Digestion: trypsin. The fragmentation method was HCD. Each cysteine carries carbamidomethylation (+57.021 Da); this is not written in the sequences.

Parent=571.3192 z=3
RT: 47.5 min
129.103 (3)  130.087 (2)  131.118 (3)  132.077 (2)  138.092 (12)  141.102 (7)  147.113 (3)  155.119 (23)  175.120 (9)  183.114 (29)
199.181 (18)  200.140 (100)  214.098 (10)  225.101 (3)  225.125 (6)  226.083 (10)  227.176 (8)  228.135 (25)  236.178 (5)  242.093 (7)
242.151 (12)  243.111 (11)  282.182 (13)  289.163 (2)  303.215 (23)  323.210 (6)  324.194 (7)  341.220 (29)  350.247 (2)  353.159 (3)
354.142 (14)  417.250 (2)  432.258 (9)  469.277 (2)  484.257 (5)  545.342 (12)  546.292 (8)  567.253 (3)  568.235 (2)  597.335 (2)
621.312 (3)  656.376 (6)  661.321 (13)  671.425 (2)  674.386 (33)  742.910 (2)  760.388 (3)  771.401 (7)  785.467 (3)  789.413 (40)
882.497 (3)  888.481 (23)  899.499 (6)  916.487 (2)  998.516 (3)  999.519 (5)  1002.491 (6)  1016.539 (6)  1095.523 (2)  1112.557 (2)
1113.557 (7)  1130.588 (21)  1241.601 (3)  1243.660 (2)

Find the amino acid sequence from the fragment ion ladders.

The precursor at m/z 571.3192, charge 3+, has a neutral mass of 1710.936 Da.

Start at 19.018 (water plus a proton) and follow the y series from the C-terminus:
y1 147.113: +128.095 = K
y2 303.215: +156.102 = R
y3 432.258: +129.043 = E
y4 545.342: +113.084 = L/I
y5 674.386: +129.044 = E
y6 789.413: +115.027 = D
y7 888.481: +99.068 = V
y8 1016.539: +128.058 = Q
y9 1130.588: +114.049 = N
Delta mass, final y ion to intact peptide (MH+): 581.36 = unidentified residues

b ions, from the N-terminus, starting at a proton (1.007):
b2 228.135: +227.128 = possibly A + R, or L/I + N, or Q + V
b3 341.220: +113.085 = L/I

Between the cleavages of b 341.220 and y 1130.588, by the precursor mass: 241.14 = possibly L/I + Q

Sequence with mass gaps: <227.128>L<241.14>NQVDELERK. Each L may be isoleucine.

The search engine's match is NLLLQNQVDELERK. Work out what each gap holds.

NL weighs 227.127, for the gap of 227.128.
LQ weighs 241.143, for the gap of 241.14.
Total: 1710.926 Da calculated, 1710.936 Da from the precursor.

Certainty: 99%
Peaks accounted for:
y1-H2O	129.103
y1-NH3	130.087
y1	147.113
internal LL-CO	199.181
a2	200.140
internal LL	227.176
b2	228.135
internal LQ	242.151
internal QN	243.111
y2	303.215
b3-H2O	323.210
b3-NH3	324.194
b3	341.220
y3	432.258
internal LLQN	469.277
y4	545.342
y10-NH3(2+)	621.312
y5-H2O	656.376
y5	674.386
y12(2+)	742.910
y6-H2O	771.401
y6	789.413
y7	888.481
y8-NH3	999.519
y8	1016.539
y9-NH3	1113.557
y9	1130.588